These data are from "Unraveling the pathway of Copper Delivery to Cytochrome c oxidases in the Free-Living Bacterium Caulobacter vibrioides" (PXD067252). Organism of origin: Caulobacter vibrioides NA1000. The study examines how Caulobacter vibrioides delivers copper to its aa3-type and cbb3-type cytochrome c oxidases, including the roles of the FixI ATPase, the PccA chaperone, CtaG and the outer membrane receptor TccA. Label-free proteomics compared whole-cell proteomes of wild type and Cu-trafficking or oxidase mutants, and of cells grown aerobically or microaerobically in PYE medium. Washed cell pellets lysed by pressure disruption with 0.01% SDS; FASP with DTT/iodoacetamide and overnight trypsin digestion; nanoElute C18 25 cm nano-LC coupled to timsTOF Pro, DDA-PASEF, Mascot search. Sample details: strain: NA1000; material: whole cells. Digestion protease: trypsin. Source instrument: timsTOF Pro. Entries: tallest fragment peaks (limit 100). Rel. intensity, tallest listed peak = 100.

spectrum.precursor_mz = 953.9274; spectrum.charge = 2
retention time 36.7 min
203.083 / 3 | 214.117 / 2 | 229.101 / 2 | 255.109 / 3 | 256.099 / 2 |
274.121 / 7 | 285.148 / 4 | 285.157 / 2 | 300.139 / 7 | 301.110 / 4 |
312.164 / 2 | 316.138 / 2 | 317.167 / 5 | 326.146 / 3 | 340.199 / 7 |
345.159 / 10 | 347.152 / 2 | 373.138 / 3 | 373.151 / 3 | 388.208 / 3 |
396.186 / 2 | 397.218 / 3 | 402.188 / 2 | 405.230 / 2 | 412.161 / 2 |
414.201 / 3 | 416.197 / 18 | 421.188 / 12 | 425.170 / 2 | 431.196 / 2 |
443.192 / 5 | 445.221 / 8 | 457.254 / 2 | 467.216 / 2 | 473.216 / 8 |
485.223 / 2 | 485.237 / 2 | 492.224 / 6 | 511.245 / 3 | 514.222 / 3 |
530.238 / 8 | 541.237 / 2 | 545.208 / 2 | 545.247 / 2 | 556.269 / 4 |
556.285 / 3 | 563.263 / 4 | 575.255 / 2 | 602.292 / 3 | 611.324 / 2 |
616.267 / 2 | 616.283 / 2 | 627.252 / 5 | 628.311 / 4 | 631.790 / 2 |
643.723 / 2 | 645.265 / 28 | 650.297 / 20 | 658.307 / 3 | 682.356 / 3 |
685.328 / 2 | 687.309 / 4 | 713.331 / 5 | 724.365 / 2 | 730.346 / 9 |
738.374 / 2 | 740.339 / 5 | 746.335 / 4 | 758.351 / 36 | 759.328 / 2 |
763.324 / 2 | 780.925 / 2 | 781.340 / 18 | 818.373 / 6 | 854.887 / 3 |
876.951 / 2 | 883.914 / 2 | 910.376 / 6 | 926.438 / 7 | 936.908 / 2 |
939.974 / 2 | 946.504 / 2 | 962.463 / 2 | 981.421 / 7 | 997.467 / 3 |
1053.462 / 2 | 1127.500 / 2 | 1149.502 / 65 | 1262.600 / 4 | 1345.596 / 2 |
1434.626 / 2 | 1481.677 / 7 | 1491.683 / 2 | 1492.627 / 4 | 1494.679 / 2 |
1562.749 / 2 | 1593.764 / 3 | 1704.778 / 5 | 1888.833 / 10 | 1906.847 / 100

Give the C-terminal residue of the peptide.
That is arginine (R).

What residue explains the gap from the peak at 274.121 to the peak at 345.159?
With a residue mass of 71.037, alanine (A) matches the gap of 71.038.

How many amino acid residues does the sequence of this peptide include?
Its length is 20 residues.

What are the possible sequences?
MAAAAGGDLPAAEMSAAMDR
Assignment confidence: very strong, 99%
Other candidates: none

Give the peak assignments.
y3+ (421.188) | y4+ (492.224) | y5+ (563.263) | y6+ (650.297) | y7+ (781.340) | y8+ (910.376) | y9+ (981.421) | y11+ (1149.502) | y11++ (575.255) | y12+ (1262.600) | y12++ (631.790) | y14+ (1434.626) | y15+ (1491.683) | y15++ (746.335) | y18+ (1704.778) | b2+ (203.083) | b3+ (274.121) | b4+ (345.159) | b5+ (416.197) | b6+ (473.216) | b7+ (530.238) | b8+ (645.265) | b9+ (758.351) | b11+ (926.438) | b12+ (997.467) | y5-H2O+ (545.247) | y7-H2O+ (763.324) | b8-H2O+ (627.252) | b9-H2O+ (740.339) | a4+ (317.167) | a6+ (445.221) | p+ (1906.847) | internal AAA (214.117) | internal AAAA (285.157)

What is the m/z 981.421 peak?
The ion y9+ gives the peak at m/z 981.421; it corresponds to the last 9 residues (AEMSAAMDR), charge 1+.